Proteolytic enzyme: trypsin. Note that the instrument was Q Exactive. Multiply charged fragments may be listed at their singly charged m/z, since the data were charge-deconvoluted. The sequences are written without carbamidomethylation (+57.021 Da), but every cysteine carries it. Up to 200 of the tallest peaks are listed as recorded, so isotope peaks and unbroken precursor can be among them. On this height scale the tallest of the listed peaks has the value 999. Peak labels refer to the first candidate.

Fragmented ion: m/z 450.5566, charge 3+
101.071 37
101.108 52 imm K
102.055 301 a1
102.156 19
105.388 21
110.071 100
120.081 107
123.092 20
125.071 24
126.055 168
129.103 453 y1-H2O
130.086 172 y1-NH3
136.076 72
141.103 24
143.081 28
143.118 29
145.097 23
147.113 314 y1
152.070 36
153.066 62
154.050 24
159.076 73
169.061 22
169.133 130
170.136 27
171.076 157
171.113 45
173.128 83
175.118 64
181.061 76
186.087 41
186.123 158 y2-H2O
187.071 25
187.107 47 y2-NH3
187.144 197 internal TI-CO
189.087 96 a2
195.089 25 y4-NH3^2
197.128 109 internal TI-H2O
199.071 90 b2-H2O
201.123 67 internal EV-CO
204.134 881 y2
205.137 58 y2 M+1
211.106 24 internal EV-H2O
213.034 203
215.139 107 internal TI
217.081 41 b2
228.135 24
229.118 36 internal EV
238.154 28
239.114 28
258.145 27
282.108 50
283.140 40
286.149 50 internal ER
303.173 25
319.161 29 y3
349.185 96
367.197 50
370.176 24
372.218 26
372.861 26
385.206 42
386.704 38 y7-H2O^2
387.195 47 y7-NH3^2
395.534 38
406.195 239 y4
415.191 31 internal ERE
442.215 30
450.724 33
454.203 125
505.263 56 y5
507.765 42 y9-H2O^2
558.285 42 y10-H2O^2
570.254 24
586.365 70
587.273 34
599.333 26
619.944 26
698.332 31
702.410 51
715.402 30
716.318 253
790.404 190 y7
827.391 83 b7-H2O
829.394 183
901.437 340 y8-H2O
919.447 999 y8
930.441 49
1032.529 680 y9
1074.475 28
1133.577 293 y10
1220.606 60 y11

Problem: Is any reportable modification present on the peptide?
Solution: Nope.

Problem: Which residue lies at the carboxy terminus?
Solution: Lysine (K).

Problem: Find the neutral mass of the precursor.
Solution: That works out to 1348.648 Da: (m/z − 1.00728) × 3.

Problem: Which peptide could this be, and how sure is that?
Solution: ESTIEREVSDGK
Match confidence: high
Other possibilities: nothing close

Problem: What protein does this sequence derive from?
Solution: Fatty acid binding protein 11a (fabp4a, Q66I80), residues 103 to 114.

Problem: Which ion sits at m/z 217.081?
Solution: The ion observed at m/z 217.081 is b2. It represents the first 2 residues (ES), charge 1+.

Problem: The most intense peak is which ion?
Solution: m/z 919.447 represents y8, namely the last 8 residues (EREVSDGK), charge 1+.